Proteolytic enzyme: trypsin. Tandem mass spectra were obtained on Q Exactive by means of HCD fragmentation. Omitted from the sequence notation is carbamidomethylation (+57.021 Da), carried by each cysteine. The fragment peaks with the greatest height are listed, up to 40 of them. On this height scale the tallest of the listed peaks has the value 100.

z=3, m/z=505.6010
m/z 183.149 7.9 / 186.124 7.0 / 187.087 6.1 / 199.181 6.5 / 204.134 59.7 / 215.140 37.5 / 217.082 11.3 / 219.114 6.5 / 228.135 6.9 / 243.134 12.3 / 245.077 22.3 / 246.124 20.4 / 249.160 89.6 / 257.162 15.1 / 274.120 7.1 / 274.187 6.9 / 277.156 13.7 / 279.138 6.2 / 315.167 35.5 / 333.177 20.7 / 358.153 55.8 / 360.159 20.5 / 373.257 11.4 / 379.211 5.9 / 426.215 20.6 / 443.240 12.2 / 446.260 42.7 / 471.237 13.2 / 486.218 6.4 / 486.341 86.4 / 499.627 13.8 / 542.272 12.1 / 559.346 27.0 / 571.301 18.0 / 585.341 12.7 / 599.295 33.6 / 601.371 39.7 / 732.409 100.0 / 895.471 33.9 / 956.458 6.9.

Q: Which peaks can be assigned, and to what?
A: 186.12 = y2-H2O | 204.13 = y2 | 315.17 = y3-H2O | 333.18 = y3 | 358.15 = b3 | 379.21 = GHIA internal | 443.24 = a4 | 446.26 = y4 | 471.24 = b4 | 542.27 = b5 | 559.35 = y5 | 571.30 = a6 | 599.30 = b6 | 956.46 = b9

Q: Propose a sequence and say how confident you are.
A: YGHIAGIDEILEGK
Certainty: 99%

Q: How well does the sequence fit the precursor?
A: The calculated m/z is 505.5998, so the error is +2.3 ppm.